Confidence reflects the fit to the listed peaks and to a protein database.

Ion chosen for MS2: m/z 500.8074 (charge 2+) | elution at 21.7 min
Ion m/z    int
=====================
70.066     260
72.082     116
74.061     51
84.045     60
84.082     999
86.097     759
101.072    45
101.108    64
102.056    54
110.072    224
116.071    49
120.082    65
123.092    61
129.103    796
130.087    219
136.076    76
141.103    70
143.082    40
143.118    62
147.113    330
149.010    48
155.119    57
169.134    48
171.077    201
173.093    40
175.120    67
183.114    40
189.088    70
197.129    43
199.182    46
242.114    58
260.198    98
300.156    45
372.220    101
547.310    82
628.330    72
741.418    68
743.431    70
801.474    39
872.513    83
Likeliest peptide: KAEGELLIK, very high
Modifications: none
Molecular formula: C45H81N11O14
Calculated monoisotopic mass: 999.5964 Da
Mass error: +3.8 ppm
Explained intensity: 65%
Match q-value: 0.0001
Taxon: Kuenenia stuttgartiensis
Neutral mass: 999.600 Da
Stretches of unproven order: E3-L6
Peak assignments:
84.045 → Imm-E-18
84.082 → Imm-K-17
86.097 → Imm-L/I
101.108 → a1
102.056 → Imm-E
129.103 → y1-18
130.087 → y1-17
147.113 → y1
183.114 → b2-17
260.198 → y2
300.156 → internal-GEL
628.330 → b6
741.418 → b7
801.474 → y7
872.513 → y8

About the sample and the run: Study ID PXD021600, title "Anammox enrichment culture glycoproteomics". Species in the dataset: Candidatus Kuenenia stuttgartensis and Candidatus Brocadia sapporoensis. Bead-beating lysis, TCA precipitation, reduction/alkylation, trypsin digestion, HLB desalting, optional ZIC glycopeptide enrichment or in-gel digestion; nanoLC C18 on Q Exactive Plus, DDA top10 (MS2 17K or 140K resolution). Protease: trypsin. Fragmentation = HCD.